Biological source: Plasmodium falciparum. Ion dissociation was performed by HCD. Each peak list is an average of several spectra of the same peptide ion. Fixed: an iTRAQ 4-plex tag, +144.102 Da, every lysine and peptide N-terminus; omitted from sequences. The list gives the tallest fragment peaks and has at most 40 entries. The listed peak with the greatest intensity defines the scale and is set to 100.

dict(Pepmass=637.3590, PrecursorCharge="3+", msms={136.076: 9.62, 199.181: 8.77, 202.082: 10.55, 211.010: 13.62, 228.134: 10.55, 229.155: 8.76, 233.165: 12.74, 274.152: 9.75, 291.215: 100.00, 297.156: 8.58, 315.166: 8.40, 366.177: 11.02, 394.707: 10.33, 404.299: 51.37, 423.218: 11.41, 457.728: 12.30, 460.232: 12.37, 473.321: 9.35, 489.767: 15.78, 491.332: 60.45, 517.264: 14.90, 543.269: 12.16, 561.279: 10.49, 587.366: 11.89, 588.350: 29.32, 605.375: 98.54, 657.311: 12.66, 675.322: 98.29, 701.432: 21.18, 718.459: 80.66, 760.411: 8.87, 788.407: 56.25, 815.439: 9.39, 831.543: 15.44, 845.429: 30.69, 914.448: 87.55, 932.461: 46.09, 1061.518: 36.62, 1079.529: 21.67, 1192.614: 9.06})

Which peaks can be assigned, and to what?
{"202.082": "internal NS", "228.134": "internal NI", "274.152": "b1", "291.215": "y1", "297.156": "internal LNS-H2O", "315.166": "internal LNS", "404.299": "y2", "460.232": "b2", "473.321": "y3-H2O", "491.332": "y3", "543.269": "b3-H2O", "561.279": "b3", "587.366": "y4-H2O", "588.350": "y4-NH3", "605.375": "y4", "657.311": "b4-H2O", "675.322": "b4", "701.432": "y5-NH3", "718.459": "y5", "760.411": "a5", "788.407": "b5", "831.543": "y6", "845.429": "b6", "914.448": "b7-H2O", "932.461": "b7", "1061.518": "b8-H2O", "1079.529": "b8", "1192.614": "b9"}

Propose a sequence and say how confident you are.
{"EWTNIGSFILNSIK": 0.99}

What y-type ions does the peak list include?
y1, y2, y3, y4, y5 and y6.